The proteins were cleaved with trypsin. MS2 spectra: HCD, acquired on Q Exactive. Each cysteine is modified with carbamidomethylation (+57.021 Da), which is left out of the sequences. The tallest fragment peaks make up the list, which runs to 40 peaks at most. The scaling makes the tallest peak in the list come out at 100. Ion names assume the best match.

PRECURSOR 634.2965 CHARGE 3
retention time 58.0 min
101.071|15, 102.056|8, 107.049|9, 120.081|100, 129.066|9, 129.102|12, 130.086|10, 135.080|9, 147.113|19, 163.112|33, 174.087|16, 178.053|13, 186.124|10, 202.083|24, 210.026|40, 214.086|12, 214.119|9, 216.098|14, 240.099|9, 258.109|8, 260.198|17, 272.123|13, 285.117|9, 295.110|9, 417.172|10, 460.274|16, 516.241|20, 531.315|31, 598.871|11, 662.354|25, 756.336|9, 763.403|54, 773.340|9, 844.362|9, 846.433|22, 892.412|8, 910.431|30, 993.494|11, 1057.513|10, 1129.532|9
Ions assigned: imm. F = 120.081 | y7 = 763.403 | y5 = 531.315 | y8 = 910.431 | y6 = 662.354 | b2 = 202.083 | b5 = 516.241 | y1 = 147.113 | y2 = 260.198 | a2 = 174.087 | y4 = 460.274 | imm. Q = 101.071 | TN internal = 216.098 | AAE internal = 272.123 | y1-H2O = 129.102 | y9 = 1057.513 | NV-CO internal = 186.124 | y1-NH3 = 130.086 | b4 = 417.172 | NV internal = 214.119 | EQ-H2O internal = 240.099 | b7 = 773.340 | b3-H2O = 285.117 | FM(+15.99) internal = 295.110 | EQ internal = 258.109 | imm. E = 102.056
Candidate: NSTNVEQAFM(+15.99)TMAAEIK, probability 0.99
Mass error: -1.6 ppm
Bonds covered: 12 of 16
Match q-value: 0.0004
Measured neutral mass: 1899.868 Da
Order not fixed by the main ion series: N1-S2, T3-N4, E6-Q7, A14-E15